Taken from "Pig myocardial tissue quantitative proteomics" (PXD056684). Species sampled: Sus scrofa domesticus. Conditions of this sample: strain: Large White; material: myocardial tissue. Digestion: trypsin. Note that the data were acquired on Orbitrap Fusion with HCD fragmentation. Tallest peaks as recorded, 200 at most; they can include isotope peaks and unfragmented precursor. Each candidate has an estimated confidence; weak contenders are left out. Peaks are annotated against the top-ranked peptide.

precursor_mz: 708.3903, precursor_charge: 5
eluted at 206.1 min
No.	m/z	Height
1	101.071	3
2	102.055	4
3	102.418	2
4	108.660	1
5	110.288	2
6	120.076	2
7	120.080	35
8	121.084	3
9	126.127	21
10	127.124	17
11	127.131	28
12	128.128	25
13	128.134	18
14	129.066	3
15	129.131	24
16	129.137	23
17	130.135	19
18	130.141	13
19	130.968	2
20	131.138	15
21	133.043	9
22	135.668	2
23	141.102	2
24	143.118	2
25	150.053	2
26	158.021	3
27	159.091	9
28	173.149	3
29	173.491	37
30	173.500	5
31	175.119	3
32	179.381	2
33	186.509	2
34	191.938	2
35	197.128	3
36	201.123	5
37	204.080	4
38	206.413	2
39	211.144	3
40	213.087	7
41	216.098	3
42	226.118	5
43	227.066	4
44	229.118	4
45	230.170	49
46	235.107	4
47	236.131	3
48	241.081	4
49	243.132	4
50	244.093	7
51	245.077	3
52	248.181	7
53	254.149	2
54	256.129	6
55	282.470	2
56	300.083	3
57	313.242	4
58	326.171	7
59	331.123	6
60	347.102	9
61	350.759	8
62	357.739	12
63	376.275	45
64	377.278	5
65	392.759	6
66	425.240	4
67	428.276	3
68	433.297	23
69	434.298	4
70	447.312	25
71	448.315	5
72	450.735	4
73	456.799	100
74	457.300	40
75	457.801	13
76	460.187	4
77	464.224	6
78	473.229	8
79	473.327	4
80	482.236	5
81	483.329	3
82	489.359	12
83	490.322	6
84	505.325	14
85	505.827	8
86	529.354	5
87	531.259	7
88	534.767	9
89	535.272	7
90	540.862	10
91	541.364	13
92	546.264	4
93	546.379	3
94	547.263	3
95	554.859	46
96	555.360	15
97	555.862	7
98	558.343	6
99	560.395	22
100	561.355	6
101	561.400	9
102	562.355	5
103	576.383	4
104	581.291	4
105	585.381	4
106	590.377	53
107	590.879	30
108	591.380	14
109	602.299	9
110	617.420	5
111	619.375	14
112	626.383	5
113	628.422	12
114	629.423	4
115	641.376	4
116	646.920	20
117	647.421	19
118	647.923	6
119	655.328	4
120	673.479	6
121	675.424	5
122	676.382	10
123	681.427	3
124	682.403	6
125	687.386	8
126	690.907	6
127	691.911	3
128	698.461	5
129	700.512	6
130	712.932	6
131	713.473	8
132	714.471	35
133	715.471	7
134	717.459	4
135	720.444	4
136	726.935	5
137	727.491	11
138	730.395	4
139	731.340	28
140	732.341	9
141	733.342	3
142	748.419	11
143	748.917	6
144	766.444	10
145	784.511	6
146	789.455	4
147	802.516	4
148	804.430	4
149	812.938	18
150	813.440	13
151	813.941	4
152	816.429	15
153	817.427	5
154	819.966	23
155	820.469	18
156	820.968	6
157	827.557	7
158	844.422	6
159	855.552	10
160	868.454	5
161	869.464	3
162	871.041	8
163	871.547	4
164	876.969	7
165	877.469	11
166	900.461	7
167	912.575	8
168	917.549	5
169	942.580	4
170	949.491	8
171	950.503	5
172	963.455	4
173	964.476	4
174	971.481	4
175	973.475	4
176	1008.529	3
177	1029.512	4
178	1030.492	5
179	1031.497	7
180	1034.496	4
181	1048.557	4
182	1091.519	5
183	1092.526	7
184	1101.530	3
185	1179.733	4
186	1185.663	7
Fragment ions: y1 +K[TMT6plex] = 376.275, y2 +G = 433.297, y3 +W = 619.375, y4 +F = 766.444, y6 2+ +QK[TMT6plex] = 626.383, y7 2+ +E = 690.907, y8 2+ +D = 748.419, y9 2+ +E = 812.938, y10 2+ +Q = 876.969, b2 +[TMT6plex]-LK[TMT6plex] = 700.512, b2 2+ = 350.759, b4 2+ +PD = 456.799, b5 2+ +P = 505.325, b6 2+ +V = 554.859, b7 2+ +A = 590.377, b8 2+ +L = 646.920, b9 2+ +C[Carbamidomethyl] = 726.935, b11 2+ +AD = 819.966, y9-NH3 2+ = 804.430, y10-NH3 2+ = 868.454, internal PV = 197.128, internal PD = 213.087, internal ED-H2O = 227.066, internal ED = 245.077, internal C[Carbamidomethyl]AD = 347.102, internal LC[Carbamidomethyl]AD = 460.187, internal DEQK[TMT6plex] = 730.395, imm(Q) = 101.071, imm(E) = 102.055, imm(F) = 120.080, imm(C(cam)) = 133.043, imm(W) = 159.091, tag ion = 230.170, reporter = 126.127, reporter = 127.124, reporter = 127.131, reporter = 128.128, reporter = 128.134, reporter = 129.131, reporter = 129.137, reporter = 130.135, reporter = 130.141, reporter = 131.138, imm(F) isotope = 121.084, y1 isotope = 377.278, y2 isotope = 434.298, b4 2+ isotope = 457.300, b4 2+ 2nd isotope = 457.801, b5 2+ isotope = 505.827, b6 2+ isotope = 555.360, b6 2+ 2nd isotope = 555.862, b7 2+ isotope = 590.879, b7 2+ 2nd isotope = 591.380, b8 2+ isotope = 647.421, b8 2+ 2nd isotope = 647.923, y8 2+ isotope = 748.917, y9 2+ isotope = 813.440, y9 2+ 2nd isotope = 813.941, b11 2+ isotope = 820.469, b11 2+ 2nd isotope = 820.968, y10 2+ isotope = 877.469
Best candidate: [TMT6plex]-LK[TMT6plex]PDPVALC[Carbamidomethyl]ADFQEDEQK[TMT6plex]FWGK[TMT6plex] (99%)
Modified residues: a TMT 6/10/11-plex tag on the N-terminus, a TMT 6/10/11-plex tag on K2, carbamidomethylation on C9, a TMT 6/10/11-plex tag on K18 and a TMT 6/10/11-plex tag on K22
Monoisotopic mass: 3536.9149 Da
Precursor error: +0.1 ppm
Intensity explained: 56%
Cleavages seen: 17 of 21
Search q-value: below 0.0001
Precursor neutral mass: 3536.915 Da
Order not fixed by the main ion series: L1-K2, P3-D4, A10-D11, Q17-K18
Probable co-eluting peptide: [TMT6plex]-VTVVVGASQDIIPQLK[TMT6plex] (3+, m/z 709.11): y2 = 489.359, b3 = 529.354, y3 = 617.420, b4 = 628.422, y4 = 714.471, b5 = 727.491, b6 = 784.511, y5 = 827.557, b7 = 855.552, b8 = 942.580, b10 = 1185.663